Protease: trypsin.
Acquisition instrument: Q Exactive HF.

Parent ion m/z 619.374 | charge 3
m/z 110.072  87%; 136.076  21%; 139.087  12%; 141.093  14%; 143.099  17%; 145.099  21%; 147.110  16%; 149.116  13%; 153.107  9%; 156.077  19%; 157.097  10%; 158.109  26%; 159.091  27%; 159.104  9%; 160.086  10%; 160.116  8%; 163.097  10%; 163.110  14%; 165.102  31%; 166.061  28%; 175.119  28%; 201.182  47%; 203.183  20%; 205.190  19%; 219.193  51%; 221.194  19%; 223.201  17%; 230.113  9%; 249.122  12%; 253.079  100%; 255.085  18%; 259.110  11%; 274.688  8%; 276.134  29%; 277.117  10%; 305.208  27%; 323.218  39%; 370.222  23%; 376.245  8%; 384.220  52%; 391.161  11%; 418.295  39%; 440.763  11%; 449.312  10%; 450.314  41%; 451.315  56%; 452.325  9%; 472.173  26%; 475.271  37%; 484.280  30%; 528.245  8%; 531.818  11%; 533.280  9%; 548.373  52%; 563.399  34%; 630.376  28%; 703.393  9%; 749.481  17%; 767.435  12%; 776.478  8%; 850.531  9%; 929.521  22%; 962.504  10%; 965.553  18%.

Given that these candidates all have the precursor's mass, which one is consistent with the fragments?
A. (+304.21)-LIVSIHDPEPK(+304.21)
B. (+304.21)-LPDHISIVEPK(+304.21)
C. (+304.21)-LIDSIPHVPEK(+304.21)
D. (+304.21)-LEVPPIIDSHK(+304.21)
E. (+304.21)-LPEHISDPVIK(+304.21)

Pick B, (+304.21)-LPDHISIVEPK(+304.21). Matched b and y ions by option: 5 for A, 11 for B, 4 for C, 3 for D and 3 for E.

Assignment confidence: confident, 99%
What each peak is: immonium H (110.072), y2++ (274.688), b4++ (384.220), b1+ (418.295), b5++ (440.763), y1+ (451.315), b6-H2O++ (475.271), b6++ (484.280), b7-H2O++ (531.818), y2+ (548.373), b3+ (630.376), b10++ (703.393), b4+ (767.435), y4+ (776.478)